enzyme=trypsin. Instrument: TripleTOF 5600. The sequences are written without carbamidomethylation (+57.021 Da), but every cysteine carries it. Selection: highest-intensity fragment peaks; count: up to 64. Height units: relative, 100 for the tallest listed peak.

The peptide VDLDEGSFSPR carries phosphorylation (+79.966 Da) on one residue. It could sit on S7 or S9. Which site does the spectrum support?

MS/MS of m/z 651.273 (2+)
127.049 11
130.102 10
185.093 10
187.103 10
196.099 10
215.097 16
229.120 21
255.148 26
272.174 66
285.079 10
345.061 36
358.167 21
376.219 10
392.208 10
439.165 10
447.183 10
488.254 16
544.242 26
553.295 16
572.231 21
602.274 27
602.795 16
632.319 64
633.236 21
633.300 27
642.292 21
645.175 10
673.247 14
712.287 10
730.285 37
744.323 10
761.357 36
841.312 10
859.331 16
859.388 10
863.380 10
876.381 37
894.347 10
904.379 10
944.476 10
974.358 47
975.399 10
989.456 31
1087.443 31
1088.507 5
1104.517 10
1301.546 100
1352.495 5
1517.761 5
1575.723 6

The position is S9, as in VDLDEGSFS[+79.9663]PR. y3 at 439.165 and b8 at 863.380 can be explained by S9 but not by S7.

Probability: 99%
Assignments:
* 272.174 = y2
* 439.165 = y3
* 730.285 = y6
* 859.331 = y7
* 974.358 = y8
* 1087.443 = y9
* 863.380 = b8
* 255.148 = y2-NH3
* 488.254 = y4-H3PO4
* 632.319 = y6-H3PO4
* 712.287 = y6-H2O
* 761.357 = y7-H3PO4
* 841.312 = y7-H2O
* 876.381 = y8-H3PO4
* 989.456 = y9-H3PO4
* 1104.517 = y10-H3PO4
* 602.274 = precursor-H3PO4++